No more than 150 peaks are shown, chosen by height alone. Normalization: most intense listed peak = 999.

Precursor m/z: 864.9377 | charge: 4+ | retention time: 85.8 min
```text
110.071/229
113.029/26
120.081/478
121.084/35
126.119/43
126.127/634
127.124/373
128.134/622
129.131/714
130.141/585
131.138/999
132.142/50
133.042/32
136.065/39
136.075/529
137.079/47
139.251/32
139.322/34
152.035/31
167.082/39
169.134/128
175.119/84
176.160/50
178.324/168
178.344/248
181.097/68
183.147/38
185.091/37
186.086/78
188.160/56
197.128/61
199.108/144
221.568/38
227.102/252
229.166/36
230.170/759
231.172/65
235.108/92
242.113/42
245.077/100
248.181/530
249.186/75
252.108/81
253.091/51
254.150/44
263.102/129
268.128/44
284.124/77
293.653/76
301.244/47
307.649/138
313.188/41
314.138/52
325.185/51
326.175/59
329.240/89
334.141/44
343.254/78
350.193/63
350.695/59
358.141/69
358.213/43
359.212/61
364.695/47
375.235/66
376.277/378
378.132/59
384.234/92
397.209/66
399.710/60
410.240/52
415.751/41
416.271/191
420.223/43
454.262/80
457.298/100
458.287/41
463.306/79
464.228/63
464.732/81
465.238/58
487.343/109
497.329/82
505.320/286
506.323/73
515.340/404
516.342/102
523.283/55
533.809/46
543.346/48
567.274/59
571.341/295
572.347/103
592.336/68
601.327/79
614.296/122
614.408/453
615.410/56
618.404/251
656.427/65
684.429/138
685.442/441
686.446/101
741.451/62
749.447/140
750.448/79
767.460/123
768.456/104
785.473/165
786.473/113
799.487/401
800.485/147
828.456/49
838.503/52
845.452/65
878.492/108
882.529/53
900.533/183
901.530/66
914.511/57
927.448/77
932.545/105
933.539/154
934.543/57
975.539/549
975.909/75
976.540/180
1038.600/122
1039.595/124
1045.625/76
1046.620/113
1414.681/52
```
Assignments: y1 +K[TMT6plex] at 376.28, y2 +E at 505.32, y3 +L at 618.40, y4 +M at 749.45, y5 +E at 878.49, y6 +P at 975.54, b1 +[TMT6plex]-V at 329.24, b2 +S at 416.27, b3 +V at 515.34, b4 +V at 614.41, b5 +A at 685.44, b6 +N at 799.49, b7 +T at 900.53, b3-H2O at 497.33, b7-H2O at 882.53, a1 at 301.24, a3 at 487.34, int(PSG) at 242.11, int(GPV) at 254.15, int(AFD) at 334.14, int(DFD) at 378.13, int(PVEA) at 397.21, immonium F at 120.08, immonium Y at 136.08, intact tag at 230.17, reporter ion at 126.12, reporter ion at 126.13, reporter ion at 127.12, reporter ion at 128.13, reporter ion at 129.13, reporter ion at 130.14, reporter ion at 131.14, immonium F iso1 at 121.08, reporter ion iso1 at 132.14, immonium Y iso1 at 137.08, intact tag iso1 at 231.17, y2 iso1 at 506.32, b3 iso1 at 516.34, b4 iso1 at 615.41, b5 iso1 at 686.45, y4 iso1 at 750.45, b6 iso1 at 800.49, b7 iso1 at 901.53, y6 iso1 at 976.54
Proposed peptide: [TMT6plex]-VSVVANTPSGPVEAFDFDEYQPEMLEK[TMT6plex]
Confidence: secure
PTMs: a TMT 6/10/11-plex tag on the N-terminus and a TMT 6/10/11-plex tag on K27; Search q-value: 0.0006; Protein match: Collagen alpha-3(VI) chain (COL6A3, P12111); Position in protein: 1887-1913; Order not shown by the fragments: P8-Q21

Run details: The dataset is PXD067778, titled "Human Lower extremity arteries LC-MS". The sample under study is from Homo sapiens. The sample: material: lower extremity artery. The peptides come from proteins digested with trypsin. Instrument: TripleTOF 5600; fragmentation: HCD.